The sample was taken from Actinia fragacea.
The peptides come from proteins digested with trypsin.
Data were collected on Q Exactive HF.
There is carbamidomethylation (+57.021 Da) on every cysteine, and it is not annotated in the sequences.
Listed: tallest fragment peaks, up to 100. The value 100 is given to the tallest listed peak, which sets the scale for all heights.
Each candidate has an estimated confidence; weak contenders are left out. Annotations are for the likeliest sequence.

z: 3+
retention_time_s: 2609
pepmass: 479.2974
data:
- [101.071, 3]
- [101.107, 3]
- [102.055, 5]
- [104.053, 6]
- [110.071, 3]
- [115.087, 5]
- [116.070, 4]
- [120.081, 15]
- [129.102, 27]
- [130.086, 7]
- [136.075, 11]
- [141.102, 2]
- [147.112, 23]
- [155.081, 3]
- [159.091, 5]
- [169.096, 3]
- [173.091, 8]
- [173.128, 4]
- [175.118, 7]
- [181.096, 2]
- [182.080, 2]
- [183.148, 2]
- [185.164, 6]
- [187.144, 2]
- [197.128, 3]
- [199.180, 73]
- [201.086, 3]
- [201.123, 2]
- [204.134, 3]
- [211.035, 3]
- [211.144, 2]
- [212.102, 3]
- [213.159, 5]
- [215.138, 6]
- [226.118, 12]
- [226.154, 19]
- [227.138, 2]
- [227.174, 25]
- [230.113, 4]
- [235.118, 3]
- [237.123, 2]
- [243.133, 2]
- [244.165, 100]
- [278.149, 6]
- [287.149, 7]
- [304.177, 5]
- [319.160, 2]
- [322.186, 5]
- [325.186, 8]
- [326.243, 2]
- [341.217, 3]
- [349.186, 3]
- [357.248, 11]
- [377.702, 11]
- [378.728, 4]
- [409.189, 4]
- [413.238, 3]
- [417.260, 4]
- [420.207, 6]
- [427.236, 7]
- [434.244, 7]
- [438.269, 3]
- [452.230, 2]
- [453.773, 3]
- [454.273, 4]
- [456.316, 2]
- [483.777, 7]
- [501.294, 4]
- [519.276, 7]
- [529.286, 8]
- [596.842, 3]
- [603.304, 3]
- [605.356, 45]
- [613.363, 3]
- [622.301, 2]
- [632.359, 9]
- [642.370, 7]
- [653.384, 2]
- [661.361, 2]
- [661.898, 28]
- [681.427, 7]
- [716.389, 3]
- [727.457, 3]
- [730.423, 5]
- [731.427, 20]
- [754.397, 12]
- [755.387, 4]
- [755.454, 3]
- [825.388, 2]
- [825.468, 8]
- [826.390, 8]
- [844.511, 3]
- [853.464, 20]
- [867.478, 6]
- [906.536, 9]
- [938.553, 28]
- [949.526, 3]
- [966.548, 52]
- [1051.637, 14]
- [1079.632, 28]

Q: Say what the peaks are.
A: 147.112 is y1 +K; 244.165 is y2 +P; 357.248 is y3 +L; 456.316 is y4 +V; 681.427 is y6 +PQ; 341.217 is y6(2+); 906.536 is y8 +PQ; 453.773 is y8(2+); 605.356 is y10(2+) +FR; 661.898 is y11(2+) +L; 227.174 is b2 +IL; 755.454 is b6; 1079.632 is b9 +PQV; 129.102 is y1-H2O; 130.086 is y1-NH3; 226.154 is y2-H2O; 227.138 is y2-NH3; 596.842 is y10-NH3(2+); 653.384 is y11-NH3(2+); 199.180 is a2; 727.457 is a6; 1051.637 is a9; 183.148 is internal-LP-CO; 185.164 is internal-VL-CO; 211.144 is internal-LP; 213.159 is internal-VL; 226.118 is internal-PQ; 304.177 is internal-FR; 325.186 is internal-PQV; 417.260 is internal-LFR; 438.269 is internal-PQVL; 529.286 is internal-FRPQ; 101.071 is imm(Q); 101.107 is imm(K); 120.081 is imm(F)

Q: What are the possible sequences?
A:
* ILFRPQPQVLPK (confidence 99%)